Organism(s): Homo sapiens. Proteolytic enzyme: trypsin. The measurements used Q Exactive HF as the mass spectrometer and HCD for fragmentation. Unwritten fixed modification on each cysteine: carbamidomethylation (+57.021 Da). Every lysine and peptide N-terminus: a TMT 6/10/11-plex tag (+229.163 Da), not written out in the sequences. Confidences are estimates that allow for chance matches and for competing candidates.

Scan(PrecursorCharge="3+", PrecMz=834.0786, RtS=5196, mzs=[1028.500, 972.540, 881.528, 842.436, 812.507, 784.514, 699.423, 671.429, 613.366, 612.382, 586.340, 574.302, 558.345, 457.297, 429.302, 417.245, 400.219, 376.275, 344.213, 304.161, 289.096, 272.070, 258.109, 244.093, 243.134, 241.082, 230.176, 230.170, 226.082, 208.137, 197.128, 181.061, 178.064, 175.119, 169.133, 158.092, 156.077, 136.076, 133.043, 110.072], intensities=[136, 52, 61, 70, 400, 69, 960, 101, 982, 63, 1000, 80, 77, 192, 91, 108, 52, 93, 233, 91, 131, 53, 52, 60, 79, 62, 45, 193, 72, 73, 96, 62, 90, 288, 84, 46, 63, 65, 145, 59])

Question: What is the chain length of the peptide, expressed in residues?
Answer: Length: 19 residues.

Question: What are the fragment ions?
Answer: 175.119 is y1 | 304.161 is y2 | 417.245 is y3 | 613.366 is y5 | 842.436 is y7 | 1028.500 is y9 | 344.213 is b1 | 457.297 is b2 | 586.340 is b3 | 699.423 is b4 | 812.507 is b5 | 972.540 is b6 | 158.092 is y1-NH3 | 400.219 is y3-NH3 | 429.302 is a2 | 558.345 is a3 | 671.429 is a4 | 784.514 is a5 | 169.133 is int(PV-CO) | 197.128 is int(PV) | 226.082 is int(EN-H2O) | 243.134 is int(IE) | 244.093 is int(EN) | 258.109 is int(QE) | 289.096 is int(CQ) | 133.043 is C(cam) immonium | 230.170 is tag ion

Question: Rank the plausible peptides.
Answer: NIELICQENEGENDPVLQ[Deamidated]R
Match probability: 99%